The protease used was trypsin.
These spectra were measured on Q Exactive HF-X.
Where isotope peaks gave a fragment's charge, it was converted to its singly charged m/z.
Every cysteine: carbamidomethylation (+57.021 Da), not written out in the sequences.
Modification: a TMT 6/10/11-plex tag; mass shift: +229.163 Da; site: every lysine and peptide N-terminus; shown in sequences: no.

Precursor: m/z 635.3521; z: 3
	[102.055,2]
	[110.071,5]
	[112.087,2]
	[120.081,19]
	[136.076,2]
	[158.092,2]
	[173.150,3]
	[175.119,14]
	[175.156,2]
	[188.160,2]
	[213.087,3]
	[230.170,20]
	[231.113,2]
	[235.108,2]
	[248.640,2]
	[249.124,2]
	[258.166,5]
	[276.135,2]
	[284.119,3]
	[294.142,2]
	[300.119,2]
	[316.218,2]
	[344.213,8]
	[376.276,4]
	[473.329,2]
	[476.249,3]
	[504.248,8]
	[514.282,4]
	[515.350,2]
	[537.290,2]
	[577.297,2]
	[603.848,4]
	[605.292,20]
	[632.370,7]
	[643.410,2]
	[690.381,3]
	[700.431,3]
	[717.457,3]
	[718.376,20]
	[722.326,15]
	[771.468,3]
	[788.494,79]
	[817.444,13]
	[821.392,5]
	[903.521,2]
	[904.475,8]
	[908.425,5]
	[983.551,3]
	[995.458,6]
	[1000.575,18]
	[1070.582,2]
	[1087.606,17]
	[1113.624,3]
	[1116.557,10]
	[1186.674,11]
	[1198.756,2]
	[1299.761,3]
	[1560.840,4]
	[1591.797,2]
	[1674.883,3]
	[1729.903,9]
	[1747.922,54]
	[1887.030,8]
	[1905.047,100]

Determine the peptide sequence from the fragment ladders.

For the precursor at m/z 635.3521 in charge state 3+, the neutral mass is 1903.034 Da.

y ions read from the C-terminal end; the starting point is water plus a proton (19.018):
y1 175.119: +156.101 = R
y 717.457: +542.338 = a stretch of undetermined residues
y 788.494: +71.037 = A
y 903.521: +115.027 = D
y 1000.575: +97.054 = P
y 1087.606: +87.031 = S
y 1186.674: +99.068 = V
y 1299.761: +113.087 = L/I
y 1560.840: +261.079 = a gap consistent with C(+57.02) + T, or M(+15.99) + N
Between the last y ion and the whole peptide (MH+): 343.20 = N with the terminal +229.16

b ions read from the N-terminal end; the starting point is a proton (1.007):
b1 344.213: +343.206 = N with the terminal +229.16
b2 504.248: +160.035 = C(+57.02)
b3 605.292: +101.044 = T
b4 718.376: +113.084 = L/I
b5 817.444: +99.068 = V
b6 904.475: +87.031 = S
b8 1116.557: +212.082 = a gap consistent with D + P

From these steps alone: NCTLVSPDA[542.338 Da]R. Read L as L or I.

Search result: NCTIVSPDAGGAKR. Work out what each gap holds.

542.338: GGAK(tmt), 542.338 by calculation
Calculated mass 1903.035 Da; observed 1903.034 Da.

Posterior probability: 99%
Peaks accounted for: 112.087: immonium R-NH3 | 158.092: y1-NH3 | 175.119: y1 | 213.087: int PD | 230.170: intact tag | 300.119: int SPD | 316.218: a1 | 344.213: b1 | 476.249: a2 | 504.248: b2 | 515.350: y2-NH3 | 577.297: a3 | 605.292: b3 | 643.410: y4-NH3 | 690.381: a4 | 700.431: y5-NH3 | 717.457: y5 | 718.376: b4 | 771.468: y6-NH3 | 788.494: y6 | 817.444: b5 | 903.521: y7 | 904.475: b6 | 983.551: y8-NH3 | 1000.575: y8 | 1070.582: y9-NH3 | 1087.606: y9 | 1116.557: b8 | 1186.674: y10 | 1299.761: y11 | 1560.840: y13